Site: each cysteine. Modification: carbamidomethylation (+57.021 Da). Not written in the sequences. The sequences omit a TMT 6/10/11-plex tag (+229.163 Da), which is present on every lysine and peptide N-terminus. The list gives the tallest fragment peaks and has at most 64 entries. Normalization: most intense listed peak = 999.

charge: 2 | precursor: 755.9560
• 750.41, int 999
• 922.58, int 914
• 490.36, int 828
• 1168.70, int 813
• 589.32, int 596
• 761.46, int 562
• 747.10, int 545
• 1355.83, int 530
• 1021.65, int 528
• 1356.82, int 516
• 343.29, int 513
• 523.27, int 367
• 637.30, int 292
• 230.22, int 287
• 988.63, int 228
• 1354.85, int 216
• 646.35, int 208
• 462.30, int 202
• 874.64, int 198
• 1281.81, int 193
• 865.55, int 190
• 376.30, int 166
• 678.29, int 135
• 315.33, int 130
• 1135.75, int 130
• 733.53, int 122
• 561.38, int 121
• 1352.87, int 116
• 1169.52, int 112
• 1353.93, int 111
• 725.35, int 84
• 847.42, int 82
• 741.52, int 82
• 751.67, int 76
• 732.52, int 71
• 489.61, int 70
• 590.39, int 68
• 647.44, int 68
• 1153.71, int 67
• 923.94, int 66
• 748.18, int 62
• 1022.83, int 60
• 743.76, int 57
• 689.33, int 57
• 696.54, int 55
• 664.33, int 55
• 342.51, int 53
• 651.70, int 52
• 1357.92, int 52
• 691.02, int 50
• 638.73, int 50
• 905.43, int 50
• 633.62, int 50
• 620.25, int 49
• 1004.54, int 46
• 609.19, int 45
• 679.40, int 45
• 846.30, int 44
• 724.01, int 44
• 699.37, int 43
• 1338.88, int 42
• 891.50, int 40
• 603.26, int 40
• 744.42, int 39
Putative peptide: LFVGN(+0.98)LNFK
Estimated probability: 0.99
Modifications: deamidation on N5 | Chemical formula: C67[13C]8H117N13[15N]2O17 | Precursor mass error: +0.9 ppm | Taxon: Paratrimastix pyriformis | Order not shown by the fragments: none
Ion assignments:
376.30	y1
523.27	y2
637.30	y3
750.41	y4
865.55	y5
922.58	y6
1021.65	y7
1168.70	y8
343.29	b1
490.36	b2
589.32	b3
646.35	b4
761.46	b5
874.64	b6
988.63	b7
1135.75	b8
732.52	y4-H2O
905.43	y6-NH3
1004.54	y7-NH3
744.42	b5-NH3
315.33	a1
561.38	a3
733.53	y4-NH3 or a5
747.10	precursor-H2O++
590.39	b3 isotope
647.44	b4 isotope
1022.83	y7 isotope
1169.52	y8 isotope

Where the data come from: The sample originates from Paratrimastix pyriformis. The sample: material: cells; tmt channels: differential centrifugation subcellular fractions (LOPIT). The enzyme used for digestion was trypsin. Fragmentation: CID; instrument: Orbitrap Fusion. Fragment masses are of low resolution, good to about 0.5 m/z.